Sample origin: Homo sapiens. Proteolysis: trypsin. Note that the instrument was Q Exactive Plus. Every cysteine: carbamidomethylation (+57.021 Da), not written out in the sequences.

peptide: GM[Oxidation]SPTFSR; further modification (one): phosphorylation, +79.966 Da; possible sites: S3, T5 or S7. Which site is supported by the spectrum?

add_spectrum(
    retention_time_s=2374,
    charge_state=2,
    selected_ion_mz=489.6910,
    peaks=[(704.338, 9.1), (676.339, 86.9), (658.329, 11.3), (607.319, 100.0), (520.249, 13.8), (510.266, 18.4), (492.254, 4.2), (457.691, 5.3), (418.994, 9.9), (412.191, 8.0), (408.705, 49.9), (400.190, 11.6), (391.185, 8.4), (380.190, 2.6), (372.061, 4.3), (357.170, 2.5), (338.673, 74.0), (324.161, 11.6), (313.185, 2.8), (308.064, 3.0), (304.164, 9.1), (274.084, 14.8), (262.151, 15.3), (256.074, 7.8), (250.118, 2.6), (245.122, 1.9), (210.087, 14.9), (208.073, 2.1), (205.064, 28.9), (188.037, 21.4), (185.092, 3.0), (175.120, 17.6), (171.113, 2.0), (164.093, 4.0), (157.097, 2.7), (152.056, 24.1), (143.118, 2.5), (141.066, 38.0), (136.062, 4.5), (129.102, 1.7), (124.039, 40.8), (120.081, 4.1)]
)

S3 is the modified position, so the peptide reads GM[Oxidation]S[Phospho]PTFSR. The fragment evidence, y5++ at 304.164, y4 at 510.266 and y5 at 607.319, agrees with S3 but not with T5. Evidence: y2 at 262.151, y4 at 510.266 and y5 at 607.319. Fits S3. Does not fit S7.

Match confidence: almost certain, 99%
Interpreted peaks: 120.081 -> imm. F, 141.066 -> b2-CH4SO, 175.120 -> y1, 205.064 -> b2, 245.122 -> y2-NH3, 262.151 -> y2, 274.084 -> b3-H3PO4, 304.164 -> y5++, 308.064 -> b3-CH4SO, 338.673 -> y6-H3PO4++, 372.061 -> b3, 412.191 -> y7-H3PO4++, 457.691 -> parent-CH4SO++, 492.254 -> y4-H2O, 510.266 -> y4, 607.319 -> y5, 676.339 -> y6-H3PO4